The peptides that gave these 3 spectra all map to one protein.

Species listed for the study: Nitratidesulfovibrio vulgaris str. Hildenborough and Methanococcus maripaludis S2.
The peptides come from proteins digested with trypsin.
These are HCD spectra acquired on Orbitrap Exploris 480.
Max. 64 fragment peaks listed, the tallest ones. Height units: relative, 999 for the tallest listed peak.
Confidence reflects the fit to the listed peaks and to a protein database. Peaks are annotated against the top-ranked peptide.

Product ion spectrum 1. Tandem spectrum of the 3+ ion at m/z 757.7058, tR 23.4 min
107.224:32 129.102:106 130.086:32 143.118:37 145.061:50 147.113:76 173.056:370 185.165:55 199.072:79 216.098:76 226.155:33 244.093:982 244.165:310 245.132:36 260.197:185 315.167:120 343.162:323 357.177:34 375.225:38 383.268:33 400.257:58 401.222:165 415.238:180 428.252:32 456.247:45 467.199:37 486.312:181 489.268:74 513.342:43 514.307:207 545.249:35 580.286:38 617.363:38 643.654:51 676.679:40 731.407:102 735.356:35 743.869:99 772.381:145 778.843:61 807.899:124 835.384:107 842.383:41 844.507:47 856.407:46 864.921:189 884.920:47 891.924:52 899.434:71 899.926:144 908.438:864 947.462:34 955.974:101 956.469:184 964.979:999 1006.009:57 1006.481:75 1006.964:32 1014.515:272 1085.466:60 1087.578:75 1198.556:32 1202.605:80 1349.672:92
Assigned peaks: y1 at 147.113, y2 at 260.197, y3 at 375.225, y4 at 489.268, y5 at 617.363, y6 at 731.407, y9 at 1087.578, y10 at 1202.605, y11 at 1349.672, y12 2+ at 743.869, y13 2+ at 772.381, y14 2+ at 807.899, y15 2+ at 864.921, y16 2+ at 908.438, y17 2+ at 964.979, y18 2+ at 1014.515, y18 3+ at 676.679, b2 at 173.056, b3 at 244.093, b4 at 343.162, b5 at 456.247, b17 2+ at 891.924, y1-H2O at 129.102, y1-NH3 at 130.086, y12-NH3 2+ at 735.356, y15-NH3 2+ at 856.407, y16-H2O 2+ at 899.434, y16-NH3 2+ at 899.926, y17-H2O 2+ at 955.974, y17-NH3 2+ at 956.469, y18-NH3 2+ at 1006.009, a2 at 145.061, a3 at 216.098, a4 at 315.167, a5 at 428.252, internal-NEI at 357.177
Shortlist:
#1 DGAVLSNAGHFDNEINKNDLK: very strong

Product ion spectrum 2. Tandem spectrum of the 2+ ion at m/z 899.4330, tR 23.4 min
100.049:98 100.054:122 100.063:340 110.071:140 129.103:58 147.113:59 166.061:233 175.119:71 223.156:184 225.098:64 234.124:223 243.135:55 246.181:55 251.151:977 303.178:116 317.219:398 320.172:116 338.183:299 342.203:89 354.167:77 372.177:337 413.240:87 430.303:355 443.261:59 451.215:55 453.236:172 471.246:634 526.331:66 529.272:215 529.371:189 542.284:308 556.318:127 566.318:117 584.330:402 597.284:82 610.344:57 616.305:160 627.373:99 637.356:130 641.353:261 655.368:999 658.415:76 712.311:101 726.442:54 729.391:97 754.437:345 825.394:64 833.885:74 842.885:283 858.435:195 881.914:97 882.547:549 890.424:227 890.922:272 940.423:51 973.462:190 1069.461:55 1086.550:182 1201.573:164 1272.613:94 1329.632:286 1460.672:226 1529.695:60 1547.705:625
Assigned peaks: y1 at 175.119, y2 at 303.178, y4 at 529.272, y5 at 616.305, y6 at 729.391, y7 at 858.435, y8 at 973.462, y9 at 1086.550, y10 at 1201.573, y11 at 1272.613, y12 at 1329.632, y13 at 1460.672, y14 at 1547.705, y15 2+ at 842.885, b2 at 251.151, b3 at 338.183, b6 at 597.284, b7 at 712.311, b8 at 825.394, b9 at 940.423, b10 at 1069.461, y14-H2O at 1529.695, y15-H2O 2+ at 833.885, b3-H2O at 320.172, b4-H2O at 451.215, a2 at 223.156, p-H2O 2+ at 890.424, p-NH3 2+ at 890.922, internal-HS at 225.098, internal-EL at 243.135, internal-IDEL at 471.246, imm. H at 110.071
Shortlist:
#1 LHSMGADIDELSPEQR: very strong

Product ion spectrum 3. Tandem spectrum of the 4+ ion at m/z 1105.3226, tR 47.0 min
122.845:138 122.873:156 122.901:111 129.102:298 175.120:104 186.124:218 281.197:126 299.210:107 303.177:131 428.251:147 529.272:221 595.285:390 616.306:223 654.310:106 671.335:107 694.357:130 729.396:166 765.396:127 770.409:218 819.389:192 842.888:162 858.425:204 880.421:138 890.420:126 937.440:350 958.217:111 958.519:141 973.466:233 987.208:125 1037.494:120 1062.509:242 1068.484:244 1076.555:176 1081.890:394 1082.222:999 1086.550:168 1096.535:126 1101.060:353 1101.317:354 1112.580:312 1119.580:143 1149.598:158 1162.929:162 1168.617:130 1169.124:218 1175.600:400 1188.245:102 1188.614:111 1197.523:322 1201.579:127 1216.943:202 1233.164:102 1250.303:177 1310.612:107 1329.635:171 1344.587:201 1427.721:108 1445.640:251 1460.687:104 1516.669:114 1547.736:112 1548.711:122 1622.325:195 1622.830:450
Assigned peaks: y1 at 175.120, y2 at 303.177, y4 at 529.272, y5 at 616.306, y6 at 729.396, y7 at 858.425, y8 at 973.466, y9 at 1086.550, y10 at 1201.579, y12 at 1329.635, y13 at 1460.687, y15 2+ at 842.888, y19 2+ at 1076.555, y21 2+ at 1168.617, y25 2+ at 1427.721, y28 2+ at 1622.325, y28 3+ at 1081.890, y29 3+ at 1119.580, y31 3+ at 1216.943, b2 at 186.124, b3 at 299.210, b4 at 428.251, b6 at 671.335, b7 at 770.409, b9 at 1062.509, b10 at 1175.600, y16-H2O 2+ at 890.420, b3-H2O at 281.197, b6-NH3 at 654.310, b13-NH3 at 1547.736, p-NH3 4+ at 1101.060, y28 3+ M+1 at 1082.222, p-NH3 4+ M+1 at 1101.317, y21 2+ M+1 at 1169.124, y28 2+ M+1 at 1622.830
Shortlist:
#1 GKLENEVYEIPYEQDFKIALLKLHSMGADIDELSPEQR: strong

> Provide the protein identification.
S-inosyl-L-homocysteine hydrolase (ahcY, Q6LYR8, Methanococcus maripaludis).

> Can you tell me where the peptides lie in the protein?
DGAVLSNAGHFDNEINKNDLK (284-304), GKLENEVYEIPYEQDFKIALLKLHSMGADIDELSPEQR (368-405), LHSMGADIDELSPEQR (390-405).

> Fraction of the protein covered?
Covered: 59 of 415 residues = 14%.